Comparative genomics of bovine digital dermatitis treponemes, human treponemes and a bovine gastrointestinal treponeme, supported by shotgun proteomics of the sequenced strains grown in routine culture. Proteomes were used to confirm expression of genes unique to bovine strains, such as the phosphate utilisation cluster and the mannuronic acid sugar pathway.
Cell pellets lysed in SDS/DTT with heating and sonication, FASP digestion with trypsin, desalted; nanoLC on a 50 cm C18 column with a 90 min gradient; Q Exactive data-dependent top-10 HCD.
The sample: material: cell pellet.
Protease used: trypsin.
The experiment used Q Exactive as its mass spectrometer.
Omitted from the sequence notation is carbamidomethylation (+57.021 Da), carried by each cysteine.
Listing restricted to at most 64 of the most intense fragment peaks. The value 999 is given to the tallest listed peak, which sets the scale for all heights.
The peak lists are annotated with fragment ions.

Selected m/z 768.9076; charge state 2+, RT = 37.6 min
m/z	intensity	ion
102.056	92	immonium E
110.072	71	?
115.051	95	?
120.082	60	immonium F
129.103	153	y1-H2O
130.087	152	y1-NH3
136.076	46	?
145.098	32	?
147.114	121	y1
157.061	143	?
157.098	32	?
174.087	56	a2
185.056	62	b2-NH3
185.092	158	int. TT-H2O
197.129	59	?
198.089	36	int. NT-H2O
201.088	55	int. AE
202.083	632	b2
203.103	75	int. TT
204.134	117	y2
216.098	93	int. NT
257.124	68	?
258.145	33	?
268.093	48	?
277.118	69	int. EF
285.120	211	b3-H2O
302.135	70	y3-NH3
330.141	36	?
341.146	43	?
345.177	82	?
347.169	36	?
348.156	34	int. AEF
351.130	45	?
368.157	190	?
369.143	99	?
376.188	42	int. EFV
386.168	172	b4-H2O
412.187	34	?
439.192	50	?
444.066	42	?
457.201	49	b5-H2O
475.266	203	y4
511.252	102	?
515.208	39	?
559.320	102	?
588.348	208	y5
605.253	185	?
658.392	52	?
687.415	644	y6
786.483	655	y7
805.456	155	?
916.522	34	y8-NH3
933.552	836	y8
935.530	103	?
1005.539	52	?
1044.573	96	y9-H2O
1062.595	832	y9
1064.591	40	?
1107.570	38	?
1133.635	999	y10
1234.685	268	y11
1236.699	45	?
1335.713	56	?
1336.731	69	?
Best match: SNTTAEFVVIRDGK (0.99)
Error: +4.1 ppm
Source protein: Peptidase Do (HMPREF9195_00535, A0AA87NSB3)
Measured neutral mass: 1535.801 Da